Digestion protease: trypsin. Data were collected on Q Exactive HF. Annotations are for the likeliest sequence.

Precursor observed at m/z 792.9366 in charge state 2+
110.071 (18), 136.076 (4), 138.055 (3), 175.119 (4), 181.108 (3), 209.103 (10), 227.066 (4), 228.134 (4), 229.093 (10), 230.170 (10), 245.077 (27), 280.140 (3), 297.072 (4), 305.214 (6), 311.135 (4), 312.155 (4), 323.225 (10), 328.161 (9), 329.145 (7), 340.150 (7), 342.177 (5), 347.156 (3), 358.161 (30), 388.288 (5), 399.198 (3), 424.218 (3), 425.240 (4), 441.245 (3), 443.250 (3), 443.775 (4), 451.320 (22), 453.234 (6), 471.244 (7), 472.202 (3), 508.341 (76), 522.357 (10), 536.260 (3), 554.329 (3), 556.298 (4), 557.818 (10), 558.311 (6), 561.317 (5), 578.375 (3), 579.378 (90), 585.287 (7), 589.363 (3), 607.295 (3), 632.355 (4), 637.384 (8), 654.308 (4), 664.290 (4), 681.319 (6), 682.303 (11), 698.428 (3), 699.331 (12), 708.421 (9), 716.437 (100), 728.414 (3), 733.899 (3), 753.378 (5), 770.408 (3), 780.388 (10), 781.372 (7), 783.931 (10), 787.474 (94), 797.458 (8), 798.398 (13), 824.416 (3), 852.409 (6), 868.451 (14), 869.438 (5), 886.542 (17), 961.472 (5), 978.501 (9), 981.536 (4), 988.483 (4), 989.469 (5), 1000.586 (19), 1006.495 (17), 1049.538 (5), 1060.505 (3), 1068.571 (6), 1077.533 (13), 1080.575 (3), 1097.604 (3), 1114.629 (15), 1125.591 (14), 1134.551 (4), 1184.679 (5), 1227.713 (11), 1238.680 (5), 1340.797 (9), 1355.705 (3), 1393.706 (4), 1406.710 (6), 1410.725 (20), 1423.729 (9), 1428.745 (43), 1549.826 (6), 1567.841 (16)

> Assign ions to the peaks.
y1 451.320, y2 508.341, y3 579.378, y4 716.437, y5 787.474, y6 886.542, y6 2+ 443.775, y7 1000.586, y8 1114.629, y8 2+ 557.818, y9 1227.713, y10 1340.797, y11 2+ 728.414, b2 245.077, b3 358.161, b4 471.244, b5 585.287, b6 699.331, b7 798.398, b8 869.438, b9 1006.495, b10 1077.533, b11 1134.551, y4-H2O 698.428, y8-NH3 1097.604, b2-H2O 227.066, b3-H2O 340.150, b4-H2O 453.234, b6-H2O 681.319, b6-NH3 682.303, b7-H2O 780.388, b7-NH3 781.372, b8-NH3 852.409, b9-H2O 988.483, b9-NH3 989.469, b10-NH3 1060.505, a4 443.250, a7 770.408, a9 978.501, a10 1049.538, precursor-H2O 2+ 783.931, int. AH-CO 181.108, int. AH 209.103, int. LN 228.134, int. NN 229.093, int. AHA 280.140, int. NNV 328.161, int. LNN 342.177, int. NNVA 399.198, int. LNNV 441.245, imm(H) 110.071, whole tag 305.214

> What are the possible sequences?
{"EDLLNNVAHAGK[+304.2071]": 0.99}

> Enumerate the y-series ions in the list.
y1, y2, y3, y4, y5, y6, y7, y8, y9, y10 and y11.

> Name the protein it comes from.
4-aminobutyrate aminotransferase, mitochondrial (Abat, P50554), residues 402 to 413.

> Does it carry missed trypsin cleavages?
Zero missed sites.